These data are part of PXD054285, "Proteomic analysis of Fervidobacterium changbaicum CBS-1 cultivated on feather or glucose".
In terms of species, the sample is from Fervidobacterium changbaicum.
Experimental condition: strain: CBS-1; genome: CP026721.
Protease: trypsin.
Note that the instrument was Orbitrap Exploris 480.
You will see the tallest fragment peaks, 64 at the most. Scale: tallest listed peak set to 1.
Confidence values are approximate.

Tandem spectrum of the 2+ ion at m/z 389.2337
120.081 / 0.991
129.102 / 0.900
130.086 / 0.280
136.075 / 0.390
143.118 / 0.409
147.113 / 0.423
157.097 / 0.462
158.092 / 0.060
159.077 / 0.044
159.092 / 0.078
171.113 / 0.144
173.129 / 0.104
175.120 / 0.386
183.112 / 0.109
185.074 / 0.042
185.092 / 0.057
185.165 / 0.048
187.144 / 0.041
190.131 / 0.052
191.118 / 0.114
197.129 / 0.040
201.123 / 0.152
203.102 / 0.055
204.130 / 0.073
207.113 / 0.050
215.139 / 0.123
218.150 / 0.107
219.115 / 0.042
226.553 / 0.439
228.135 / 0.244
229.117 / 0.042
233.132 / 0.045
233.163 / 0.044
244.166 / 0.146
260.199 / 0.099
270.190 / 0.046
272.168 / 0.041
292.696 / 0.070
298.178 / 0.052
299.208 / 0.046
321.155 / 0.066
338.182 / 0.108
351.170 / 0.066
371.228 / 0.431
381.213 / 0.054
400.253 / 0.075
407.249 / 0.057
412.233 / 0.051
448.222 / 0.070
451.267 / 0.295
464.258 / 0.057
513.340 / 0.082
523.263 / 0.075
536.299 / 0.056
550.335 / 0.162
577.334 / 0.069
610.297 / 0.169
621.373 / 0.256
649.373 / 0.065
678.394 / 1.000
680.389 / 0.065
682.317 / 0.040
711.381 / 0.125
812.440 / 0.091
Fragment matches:
| m/z | ion |
|---|---|
| 175.120 | y1 +R |
| 338.182 | y2 +Y |
| 451.267 | y3 +I |
| 550.335 | y4 +V |
| 621.373 | y5 +A |
| 678.394 | y6 +G |
| 157.097 | b2 +VG |
| 228.135 | b3 +A |
| 158.092 | y1-NH3 |
| 321.155 | y2-NH3 |
| 129.102 | a2 |
| 143.118 | internal AV-CO |
| 171.113 | internal AV |
| 136.075 | imm Y |
First choice: VGAVIYR
How sure: 0.99
Close rivals: none close
Formula: C36H60N10O9 | Calculated monoisotopic mass: 776.4545 Da | Matched intensity: 46% | Cleavages seen: 6 of 6 | Protein's organism: Fervidobacterium changbaicum | Precursor neutral mass: 776.453 Da | Residues whose order the peaks leave open: none